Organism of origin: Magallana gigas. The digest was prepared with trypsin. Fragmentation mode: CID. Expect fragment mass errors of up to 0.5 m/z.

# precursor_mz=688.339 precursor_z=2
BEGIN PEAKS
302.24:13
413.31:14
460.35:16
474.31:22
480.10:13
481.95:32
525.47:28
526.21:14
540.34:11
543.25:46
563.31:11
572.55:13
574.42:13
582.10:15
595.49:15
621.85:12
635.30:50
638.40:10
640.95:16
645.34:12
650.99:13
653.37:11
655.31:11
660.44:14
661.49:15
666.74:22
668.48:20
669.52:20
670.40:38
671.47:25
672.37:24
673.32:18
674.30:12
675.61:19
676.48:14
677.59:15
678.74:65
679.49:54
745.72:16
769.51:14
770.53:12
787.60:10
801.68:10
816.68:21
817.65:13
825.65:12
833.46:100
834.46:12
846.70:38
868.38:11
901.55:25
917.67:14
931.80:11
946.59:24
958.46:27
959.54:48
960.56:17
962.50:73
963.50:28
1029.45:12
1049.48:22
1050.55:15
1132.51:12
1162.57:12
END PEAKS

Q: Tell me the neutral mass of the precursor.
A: That works out to 1374.663 Da: (m/z − 1.00728) × 2.

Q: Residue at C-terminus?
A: The residue is lysine (K).

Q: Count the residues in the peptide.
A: It has 12 residues.

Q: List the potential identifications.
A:
1) DADQLFPEIAEK, near certain

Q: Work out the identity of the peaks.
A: 302.24 (b3); 460.35 (y4); 526.21 (b5-NH3); 543.25 (b5); 595.49 (y10 2+); 833.46 (y7); 834.46 (y7 isotope); 946.59 (y8); 1029.45 (b9)

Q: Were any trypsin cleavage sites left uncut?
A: There are none.

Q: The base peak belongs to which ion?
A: The ion at m/z 833.46 is y7, corresponding to the last 7 residues (FPEIAEK), charge 1+.